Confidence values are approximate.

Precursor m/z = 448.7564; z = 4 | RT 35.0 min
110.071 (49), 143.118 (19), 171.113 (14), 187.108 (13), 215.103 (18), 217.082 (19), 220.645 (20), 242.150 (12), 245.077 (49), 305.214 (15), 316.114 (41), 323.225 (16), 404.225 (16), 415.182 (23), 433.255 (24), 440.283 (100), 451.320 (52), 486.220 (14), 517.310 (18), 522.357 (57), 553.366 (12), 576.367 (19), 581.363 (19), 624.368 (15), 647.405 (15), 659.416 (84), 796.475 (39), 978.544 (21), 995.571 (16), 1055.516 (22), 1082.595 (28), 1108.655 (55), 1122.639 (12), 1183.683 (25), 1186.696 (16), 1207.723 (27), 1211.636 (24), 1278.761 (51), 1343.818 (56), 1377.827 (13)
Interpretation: VDEAVAVLQAHHAK(tmtpro) 99%
PTMs: a TMTpro tag on K14 | Calculated mass: 1790.9964 Da | Error: +0.1 ppm | Backbone bonds with an ion: 10 of 13 | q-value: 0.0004 | Order not fixed by the main ion series: V1-D2, E3-A4, Q9-A10
Assignments: 110.07 imm(H), 143.12 internal-AV-CO, 171.11 internal-AV, 187.11 a(2), 215.10 b(2), 217.08 internal-DE-CO, 242.15 internal-LQ, 245.08 internal-DE, 305.21 tag ion, 316.11 internal-DEA, 415.18 b(4), 451.32 y(1), 522.36 y(2), 659.42 y(3), 796.48 y(4), 995.57 y(6), 1108.66 y(7), 1207.72 y(8), 1278.76 y(9), 1377.83 y(10)

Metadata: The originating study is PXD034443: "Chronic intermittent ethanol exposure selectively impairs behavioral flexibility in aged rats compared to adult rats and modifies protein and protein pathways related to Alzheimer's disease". Species of origin: Rattus norvegicus. Experimental condition: material: hippocampus; time: young adult (8 weeks old at start); tmt mix: ethanol gavage and water gavage rats; fraction: 18. Protein cleavage by trypsin. Run on Q Exactive HF.